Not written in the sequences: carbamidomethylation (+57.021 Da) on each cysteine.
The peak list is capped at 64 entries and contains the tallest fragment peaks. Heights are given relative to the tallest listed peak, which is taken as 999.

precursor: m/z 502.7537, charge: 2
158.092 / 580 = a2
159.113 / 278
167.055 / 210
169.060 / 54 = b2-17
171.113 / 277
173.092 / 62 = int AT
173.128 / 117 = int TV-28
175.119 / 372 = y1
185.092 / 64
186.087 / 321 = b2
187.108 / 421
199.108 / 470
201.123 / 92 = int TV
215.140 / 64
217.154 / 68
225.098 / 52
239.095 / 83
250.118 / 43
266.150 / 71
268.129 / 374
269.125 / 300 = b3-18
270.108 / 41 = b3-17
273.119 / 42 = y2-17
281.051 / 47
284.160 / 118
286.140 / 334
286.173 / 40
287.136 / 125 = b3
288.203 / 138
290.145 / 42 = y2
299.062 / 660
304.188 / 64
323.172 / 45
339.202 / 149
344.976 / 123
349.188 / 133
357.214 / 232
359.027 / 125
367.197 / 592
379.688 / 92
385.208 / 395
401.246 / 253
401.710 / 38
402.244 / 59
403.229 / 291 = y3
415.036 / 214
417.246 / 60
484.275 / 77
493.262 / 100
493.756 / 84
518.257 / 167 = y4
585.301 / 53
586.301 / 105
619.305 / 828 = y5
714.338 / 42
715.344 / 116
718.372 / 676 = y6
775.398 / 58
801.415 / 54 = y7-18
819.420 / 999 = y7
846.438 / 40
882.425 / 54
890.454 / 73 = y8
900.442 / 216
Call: NATVTDIDR
Conf.: high
Competing matches: none close
Modifications: none
Calculated monoisotopic mass: 1003.4934 Da
Matched intensity: 42%
Protein's organism: Aquifex aeolicus
Precursor neutral mass: 1003.493 Da

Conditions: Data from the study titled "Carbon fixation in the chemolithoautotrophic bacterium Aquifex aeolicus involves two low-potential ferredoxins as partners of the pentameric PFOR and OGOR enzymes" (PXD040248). Derived from Aquifex aeolicus. Conditions of this sample: strain: VF5; material: cells; medium: SME mineral medium with thiosulfate under H2/CO2; time: late exponential phase; extract: total protein extract (5% SDS), S-Trap digestion. Cleavage enzyme: trypsin. Instrument: Q Exactive, HCD.